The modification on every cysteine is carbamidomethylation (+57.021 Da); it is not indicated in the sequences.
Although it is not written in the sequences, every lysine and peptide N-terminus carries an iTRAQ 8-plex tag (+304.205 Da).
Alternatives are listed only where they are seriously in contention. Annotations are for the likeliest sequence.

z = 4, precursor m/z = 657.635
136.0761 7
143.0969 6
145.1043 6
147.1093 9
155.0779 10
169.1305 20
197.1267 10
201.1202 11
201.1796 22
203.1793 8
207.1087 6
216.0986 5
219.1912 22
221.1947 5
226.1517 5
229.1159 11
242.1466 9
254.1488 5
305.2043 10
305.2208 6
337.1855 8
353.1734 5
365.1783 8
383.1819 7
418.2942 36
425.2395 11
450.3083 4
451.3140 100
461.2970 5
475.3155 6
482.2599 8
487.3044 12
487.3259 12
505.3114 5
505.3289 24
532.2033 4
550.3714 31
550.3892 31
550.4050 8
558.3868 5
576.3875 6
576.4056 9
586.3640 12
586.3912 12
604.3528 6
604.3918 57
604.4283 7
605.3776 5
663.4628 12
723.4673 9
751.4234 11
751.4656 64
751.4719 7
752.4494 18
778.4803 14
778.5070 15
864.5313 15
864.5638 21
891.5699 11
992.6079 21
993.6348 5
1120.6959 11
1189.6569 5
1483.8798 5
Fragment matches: 451.3140 y1, 550.3892 y2, 663.4628 y3, 778.5070 y4, 891.5699 y5, 418.2942 b1, 505.3289 b2, 604.3918 b3, 751.4656 b4, 864.5638 b5, 992.6079 b6, 487.3259 b2-H2O, 586.3912 b3-H2O, 576.4056 a3, 723.4673 a4, 197.1267 int. PV, 216.0986 int. QS, 229.1159 int. LD, 254.1488 int. GPV, 425.2395 int. PVLD
Best hit: LSVFLQQSFEGPVLDLVK
Confidence: confident
Chemical formula: C109[13C]14H199N27[15N]2O33
Intensity explained: 54%
Stretches of unproven order: Q7-V13

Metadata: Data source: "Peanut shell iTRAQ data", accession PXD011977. The origin of the sample is Arachis hypogaea. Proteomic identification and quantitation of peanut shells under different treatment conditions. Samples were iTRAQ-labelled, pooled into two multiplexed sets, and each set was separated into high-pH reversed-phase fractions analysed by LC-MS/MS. Conditions of this sample: run type: fraction series; material: shell; extract: high-pH reversed-phase peptide fraction; itraq channels: mixed treatment conditions. Peptides were produced with trypsin as the protease. These spectra were measured on TripleTOF 5600.